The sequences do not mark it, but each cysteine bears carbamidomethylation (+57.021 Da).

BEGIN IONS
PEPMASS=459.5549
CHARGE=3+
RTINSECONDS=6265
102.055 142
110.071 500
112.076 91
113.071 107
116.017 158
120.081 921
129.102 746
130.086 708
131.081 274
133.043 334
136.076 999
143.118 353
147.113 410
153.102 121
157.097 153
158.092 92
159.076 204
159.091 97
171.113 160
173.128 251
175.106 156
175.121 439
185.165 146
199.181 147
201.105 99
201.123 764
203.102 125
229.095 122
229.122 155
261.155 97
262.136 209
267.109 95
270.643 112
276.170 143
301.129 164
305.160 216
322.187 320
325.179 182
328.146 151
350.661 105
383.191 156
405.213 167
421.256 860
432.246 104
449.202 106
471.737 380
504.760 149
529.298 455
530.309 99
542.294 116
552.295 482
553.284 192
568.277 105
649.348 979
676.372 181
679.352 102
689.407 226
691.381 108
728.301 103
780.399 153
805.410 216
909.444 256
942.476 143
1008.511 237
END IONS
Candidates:
  FKEYCPMVFR [very strong]
Modifications: only the fixed ones | Molecular formula: C64H93N15O15S2 | Calculated mass: 1375.6417 Da | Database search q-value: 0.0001 | Measured neutral mass: 1375.643 Da | Order not shown by the fragments: F1-K2
Matched peaks: [(102.055, "Imm-E"), (120.081, "Imm-F"), (133.043, "Imm-C(cam)"), (136.076, "Imm-Y"), (158.092, "y1-NH3"), (175.121, "y1"), (276.170, "b2"), (305.160, "y2-NH3"), (322.187, "y2"), (325.179, "y5++"), (405.213, "b3"), (421.256, "y3"), (552.295, "y4"), (568.277, "b4"), (649.348, "y5"), (728.301, "b5")]

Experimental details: Sample source (organism): Homo sapiens. The sample: material: brain tissue; clinical group: idiopathic Parkinson's disease. Protease: trypsin. Mass spectrometer Q Exactive HF, fragmentation HCD.